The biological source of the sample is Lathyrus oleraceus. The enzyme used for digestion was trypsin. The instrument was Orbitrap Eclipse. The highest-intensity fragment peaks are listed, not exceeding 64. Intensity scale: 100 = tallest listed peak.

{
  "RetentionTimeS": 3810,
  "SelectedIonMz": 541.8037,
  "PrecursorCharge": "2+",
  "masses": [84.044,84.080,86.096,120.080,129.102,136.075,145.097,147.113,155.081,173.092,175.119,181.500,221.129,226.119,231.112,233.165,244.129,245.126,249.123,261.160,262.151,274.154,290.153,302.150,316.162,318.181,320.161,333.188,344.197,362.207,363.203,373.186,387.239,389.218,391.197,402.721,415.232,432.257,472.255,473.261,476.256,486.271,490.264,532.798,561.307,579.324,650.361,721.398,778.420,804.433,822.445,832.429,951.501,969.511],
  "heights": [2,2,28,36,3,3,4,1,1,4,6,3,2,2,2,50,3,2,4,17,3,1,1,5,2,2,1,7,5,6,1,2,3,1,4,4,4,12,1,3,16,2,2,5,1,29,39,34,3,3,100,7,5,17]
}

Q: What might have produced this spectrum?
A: IFTAAFVASR
How sure: high
Also possible: n/a

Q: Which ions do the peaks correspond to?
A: {"immonium L/I": 86.10, "immonium F": 120.08, "int TA-28": 145.10, "int TA-18": 155.08, "int TA": 173.09, "y1": 175.12, "int FT-28": 221.13, "int TAA-18": 226.12, "int FT-18": 231.11, "a2": 233.17, "int TAA": 244.13, "y2-17": 245.13, "int FT": 249.12, "b2": 261.16, "y2": 262.15, "int FTA-18": 302.15, "y3-17": 316.16, "int AFV": 318.18, "int FTA": 320.16, "y3": 333.19, "b3-18": 344.20, "b3": 362.21, "int AAFV": 389.22, "int FTAA": 391.20, "y8-18^2": 402.72, "b4-18": 415.23, "y4": 432.26, "y9-18^2": 476.26, "b5-18": 486.27, "parent-18^2": 532.80, "y5": 579.32, "y6": 650.36, "y7": 721.40, "y8-18": 804.43, "y8": 822.45, "y9-18": 951.50, "y9": 969.51}